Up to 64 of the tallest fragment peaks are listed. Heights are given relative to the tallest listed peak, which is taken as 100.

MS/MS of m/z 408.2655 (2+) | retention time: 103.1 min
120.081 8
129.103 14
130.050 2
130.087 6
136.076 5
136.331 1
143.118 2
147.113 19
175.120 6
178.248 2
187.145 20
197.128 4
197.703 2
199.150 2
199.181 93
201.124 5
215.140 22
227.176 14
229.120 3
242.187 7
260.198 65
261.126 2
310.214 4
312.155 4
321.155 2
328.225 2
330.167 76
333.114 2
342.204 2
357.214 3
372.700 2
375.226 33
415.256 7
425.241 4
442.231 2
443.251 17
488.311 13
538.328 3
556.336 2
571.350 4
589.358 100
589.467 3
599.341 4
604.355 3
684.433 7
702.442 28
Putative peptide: IITLDLK 99%
Modified residues: none; Precursor error: +0.1 ppm; Share of listed intensity explained: 90%; Cleavages seen: 6 of 6; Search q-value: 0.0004; Organism: Caenorhabditis elegans; Measured neutral mass: 814.516 Da; Stretches of unproven order: none
Fragment assignments:
120.081 8 ?
129.103 14 y1-H2O+
130.050 2 ?
130.087 6 y1-NH3+
136.076 5 ?
136.331 1 ?
143.118 2 ?
147.113 19 y1+
175.120 6 ?
178.248 2 ?
187.145 20 int. IT-CO
197.128 4 int. IT-H2O
197.703 2 ?
199.150 2 ?
199.181 93 a2+
201.124 5 int. LD-CO
215.140 22 int. IT
227.176 14 b2+
229.120 3 int. LD
242.187 7 y2-H2O+
260.198 65 y2+
261.126 2 ?
310.214 4 b3-H2O+
312.155 4 int. TLD-H2O
321.155 2 ?
328.225 2 b3+
330.167 76 int. TLD
333.114 2 ?
342.204 2 int. LDL
357.214 3 y3-H2O+
372.700 2 ?
375.226 33 y3+
415.256 7 ?
425.241 4 ?
442.231 2 ?
443.251 17 int. ITLD
488.311 13 y4+
538.328 3 b5-H2O+
556.336 2 b5+
571.350 4 y5-H2O+
589.358 100 y5+
589.467 3 ?
599.341 4 ?
604.355 3 ?
684.433 7 y6-H2O+
702.442 28 y6+

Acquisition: Taxonomy: Caenorhabditis elegans. The sample: material: whole body; genotype: wild type; treatment: Pseudomonas lurida MYb11; time: 12 h post L4 (young adult); medium: peptone-free medium plates. Protease for the digest: trypsin. How were the spectra acquired? On Orbitrap Fusion Lumos, using HCD.